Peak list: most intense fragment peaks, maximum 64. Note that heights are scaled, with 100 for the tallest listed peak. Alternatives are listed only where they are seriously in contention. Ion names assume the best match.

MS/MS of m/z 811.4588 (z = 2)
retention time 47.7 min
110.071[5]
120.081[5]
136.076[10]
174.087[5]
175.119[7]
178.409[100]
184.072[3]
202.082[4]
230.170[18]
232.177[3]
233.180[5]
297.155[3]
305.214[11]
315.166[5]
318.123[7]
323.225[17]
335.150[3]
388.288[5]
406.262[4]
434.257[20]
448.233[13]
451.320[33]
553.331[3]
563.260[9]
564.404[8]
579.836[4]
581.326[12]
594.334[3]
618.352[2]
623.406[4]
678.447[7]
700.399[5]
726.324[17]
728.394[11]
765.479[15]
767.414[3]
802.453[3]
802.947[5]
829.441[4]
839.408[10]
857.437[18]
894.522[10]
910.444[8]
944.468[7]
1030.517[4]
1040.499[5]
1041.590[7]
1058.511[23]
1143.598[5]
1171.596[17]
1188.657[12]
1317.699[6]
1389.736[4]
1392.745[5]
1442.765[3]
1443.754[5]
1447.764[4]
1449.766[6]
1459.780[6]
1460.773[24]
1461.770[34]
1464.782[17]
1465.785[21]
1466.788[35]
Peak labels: 451.320: y1 +K[TMTpro], 564.404: y2 +I, 678.447: y3 +N, 765.479: y4 +S, 894.522: y5 +E, 1041.590: y6 +F, 1188.657: y7 +F, 434.257: b1 +[TMTpro]-E, 581.326: b2 +F, 728.394: b3 +F, 857.437: b4 +E, 944.468: b5 +S, 1058.511: b6 +N, 1171.596: b7 +I, 1040.499: b6-18, 406.262: a1, 553.331: a2, 700.399: a3, 829.441: a4, 1030.517: a6, 1143.598: a7, 802.453: prec-18^2, 802.947: prec-17^2, 297.155: int(SNI-18), 315.166: int(SNI), 120.081: immonium F, 305.214: tag ion
Matches:
1. [TMTpro]-EFFESNIK[TMTpro] | 99%
Modified residues: a TMTpro tag on the N-terminus and a TMTpro tag on K8 | Chemical formula: C63[13C]14H118N12[15N]4O21 | Calculated monoisotopic mass: 1620.9009 Da | Cleavages seen: 7 of 7 | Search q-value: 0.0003 | Protein match: Tetraspanin-14 (TSPAN14, Q8NG11) | Protein's organism: Homo sapiens | Measured neutral mass: 1620.903 Da | Order taken from the database: none

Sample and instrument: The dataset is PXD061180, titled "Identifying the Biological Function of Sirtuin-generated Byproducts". Organism of origin: Homo sapiens. Sample conditions: strain: HCT116; material: cell lysate; extract: soluble fraction after 48-58 °C heat gradient; multiplexed treatments: water control, O-acetyl-ADP-ribose, ADP-ribose, nicotinamide, NAD, AMP (1 mM each). Enzymatic digestion was performed using trypsin. MS instrument: Orbitrap Fusion Lumos | fragmentation: HCD.